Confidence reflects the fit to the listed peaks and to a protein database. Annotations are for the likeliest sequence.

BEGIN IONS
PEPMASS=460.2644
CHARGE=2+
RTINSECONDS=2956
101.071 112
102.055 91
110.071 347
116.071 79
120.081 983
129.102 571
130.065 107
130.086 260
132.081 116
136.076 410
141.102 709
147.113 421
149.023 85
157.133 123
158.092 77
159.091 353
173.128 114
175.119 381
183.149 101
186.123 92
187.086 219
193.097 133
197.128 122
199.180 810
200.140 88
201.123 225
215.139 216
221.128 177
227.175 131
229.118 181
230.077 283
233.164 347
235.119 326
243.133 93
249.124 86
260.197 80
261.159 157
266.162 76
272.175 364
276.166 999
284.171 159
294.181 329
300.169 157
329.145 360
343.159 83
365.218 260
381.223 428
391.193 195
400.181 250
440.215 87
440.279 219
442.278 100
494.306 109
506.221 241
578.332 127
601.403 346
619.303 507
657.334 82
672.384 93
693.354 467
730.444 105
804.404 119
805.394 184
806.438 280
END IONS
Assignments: 147.11 y1 +K; 294.18 y2 +F; 365.22 y3 +A; 578.33 y5 +NV; 693.35 y6 +D; 806.44 y7 +L; 227.18 b2 +LL; 129.10 y1-H2O; 130.09 y1-NH3; 199.18 a2; 329.15 int DNV; 343.16 int LDN; 400.18 int DNVA; 120.08 immonium F
Hits: {"LLDNVAFK": "99%"}
Molecular formula: C43H70N10O12 | Calculated mass: 918.5175 Da | Backbone bonds with an ion: 6 of 7 | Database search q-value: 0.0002 | Peptide ends: one end was not made by the enzyme | Order not fixed by the main ion series: N4-V5

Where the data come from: The sample is from Drosophila melanogaster. The protease here was trypsin. Acquisition details: instrument Q Exactive, fragmentation HCD.